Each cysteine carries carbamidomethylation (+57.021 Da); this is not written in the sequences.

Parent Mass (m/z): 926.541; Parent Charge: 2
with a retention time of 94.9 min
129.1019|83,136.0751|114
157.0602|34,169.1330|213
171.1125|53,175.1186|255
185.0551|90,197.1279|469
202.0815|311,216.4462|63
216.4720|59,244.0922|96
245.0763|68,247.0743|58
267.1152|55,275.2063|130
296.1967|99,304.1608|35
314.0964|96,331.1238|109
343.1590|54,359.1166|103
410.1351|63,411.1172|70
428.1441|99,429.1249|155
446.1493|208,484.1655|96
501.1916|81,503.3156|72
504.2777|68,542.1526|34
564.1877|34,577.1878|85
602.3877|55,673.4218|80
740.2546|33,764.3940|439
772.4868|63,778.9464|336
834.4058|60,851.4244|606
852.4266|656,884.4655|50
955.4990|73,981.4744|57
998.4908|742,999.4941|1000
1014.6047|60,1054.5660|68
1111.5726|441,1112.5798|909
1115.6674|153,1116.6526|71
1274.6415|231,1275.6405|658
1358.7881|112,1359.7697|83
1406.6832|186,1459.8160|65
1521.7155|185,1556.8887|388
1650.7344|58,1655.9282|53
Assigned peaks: y2 = 275.2063, y4 = 503.3156, y5 = 602.3877, y6 = 673.4218, y7 = 772.4868, y9 = 1014.6047, y10 = 1115.6674, y13 = 1358.7881, y14 = 1459.8160, y15 = 1556.8887, y15^2 = 778.9464, y16 = 1655.9282, b2 = 197.1279, b3 = 296.1967, y1-H2O = 129.1019, a2 = 169.1330, int PTGS = 343.1590
Interpretation: VPVPTGSVTELVAVLDKK
How sure: very high, 99%
Molecular formula: C84H146N20O26
Intensity explained: 21%
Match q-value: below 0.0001
Protein match: Glyceraldehyde-3-phosphate dehydrogenase (gapC, Q8DVV3)
Residues: 237-254
Measured neutral mass: 1851.067 Da
Residues the ladder does not order: V1-P2, G6-V8, E10-L11, L15-D16

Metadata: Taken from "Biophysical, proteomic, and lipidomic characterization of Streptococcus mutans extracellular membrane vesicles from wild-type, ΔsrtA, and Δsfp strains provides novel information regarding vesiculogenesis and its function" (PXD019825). The sample was obtained from Streptococcus mutans serotype C. Conditions of this sample: material: cytoplasmic membrane; medium: Terleckyj defined medium; genotype: sfp deletion. Protease: trypsin. Source instrument: Q Exactive HF.